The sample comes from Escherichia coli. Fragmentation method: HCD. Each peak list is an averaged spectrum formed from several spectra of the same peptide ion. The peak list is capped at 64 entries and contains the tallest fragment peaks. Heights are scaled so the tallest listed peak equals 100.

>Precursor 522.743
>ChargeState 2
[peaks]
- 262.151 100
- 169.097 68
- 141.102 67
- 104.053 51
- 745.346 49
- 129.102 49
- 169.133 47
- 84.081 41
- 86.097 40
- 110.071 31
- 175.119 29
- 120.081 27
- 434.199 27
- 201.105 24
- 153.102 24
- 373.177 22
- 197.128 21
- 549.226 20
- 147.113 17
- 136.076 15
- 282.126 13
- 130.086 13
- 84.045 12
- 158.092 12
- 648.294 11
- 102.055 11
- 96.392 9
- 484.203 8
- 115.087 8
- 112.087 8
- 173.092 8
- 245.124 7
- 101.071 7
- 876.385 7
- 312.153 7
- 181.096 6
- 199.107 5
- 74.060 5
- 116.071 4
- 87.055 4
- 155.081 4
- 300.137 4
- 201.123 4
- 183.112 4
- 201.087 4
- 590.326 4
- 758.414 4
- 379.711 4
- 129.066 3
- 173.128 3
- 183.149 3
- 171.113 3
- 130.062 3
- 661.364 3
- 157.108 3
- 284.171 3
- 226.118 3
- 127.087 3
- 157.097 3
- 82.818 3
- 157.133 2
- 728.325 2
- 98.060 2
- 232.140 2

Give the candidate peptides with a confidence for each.
APMPVDGDSR - 0.99

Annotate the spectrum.
- 104.053: immonium M
- 112.087: immonium R-NH3
- 141.102: a2
- 157.108: y1-H2O
- 158.092: y1-NH3
- 169.097: b2
- 169.133: int(PV-CO)
- 175.119: y1
- 197.128: int(PV)
- 245.124: y2-NH3
- 262.151: y2
- 282.126: b3-H2O
- 300.137: b3
- 312.153: int(PVD)
- 373.177: y7^2
- 434.199: y4
- 484.203: int(PVDGD)
- 549.226: y5
- 648.294: y6
- 728.325: y7-NH3
- 745.346: y7
- 876.385: y8

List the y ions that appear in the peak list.
y1, y2, y4, y5, y6, y7 and y8.